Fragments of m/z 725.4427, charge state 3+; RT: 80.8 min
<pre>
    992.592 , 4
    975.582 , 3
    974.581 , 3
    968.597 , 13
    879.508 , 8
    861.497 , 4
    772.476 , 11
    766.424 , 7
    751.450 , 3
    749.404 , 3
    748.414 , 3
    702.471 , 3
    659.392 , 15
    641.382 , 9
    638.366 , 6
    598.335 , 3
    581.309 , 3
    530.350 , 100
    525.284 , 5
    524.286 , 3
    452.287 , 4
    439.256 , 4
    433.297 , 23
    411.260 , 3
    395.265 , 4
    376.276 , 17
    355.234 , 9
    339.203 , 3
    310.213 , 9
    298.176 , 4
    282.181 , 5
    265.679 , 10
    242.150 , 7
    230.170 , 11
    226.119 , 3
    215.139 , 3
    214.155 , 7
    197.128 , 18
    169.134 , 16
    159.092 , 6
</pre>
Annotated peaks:
376.276,y1 +K[+229.1629]
433.297,y2 +G
530.350,y3 +P
265.679,y3^2
659.392,y4 +E
772.476,y5 +L
968.597,y7 +PV
242.150,b2 +QL
355.234,b3 +L
598.335,b5 +WG
766.424,b7 +PA
879.508,b8 +L
992.592,b9 +L
641.382,y4-H2O
524.286,b4-NH3
581.309,b5-NH3
748.414,b7-H2O
749.404,b7-NH3
861.497,b8-H2O
974.581,b9-H2O
214.155,a2
169.134,int. PV-CO
197.128,int. PV
215.139,int. IT
226.119,int. GPA
282.181,int. PAL
298.176,int. TPV
310.213,int. PVL
339.203,int. GPAL
395.265,int. PALL
411.260,int. ITPV
439.256,int. PVLE
159.092,imm W
230.170,tag ion
975.582,b9-H2O iso1
Candidates, best first:
#1 QLLWGPALLITPVLEPGK[+229.1629] (99%)
PTMs: a TMT 6/10/11-plex tag on K18
Theoretical neutral mass: 2173.3078 Da
Mass error: -0.7 ppm
Share of listed intensity explained: 95%
Bonds covered: 12 of 17
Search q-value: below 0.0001
Taxon: Mus musculus

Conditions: This sample is of Mus musculus origin. Sample details: run type: fraction series; material: liver; genotype: Hlcs floxed; time: 24 h fasted; tmt mix: eGFP-injected control and iCre-injected Hlcs liver knockout; fraction: 12. Proteins were proteolysed with trypsin. The peptide ions were fragmented by HCD; the mass spectrometer was Orbitrap Fusion Lumos.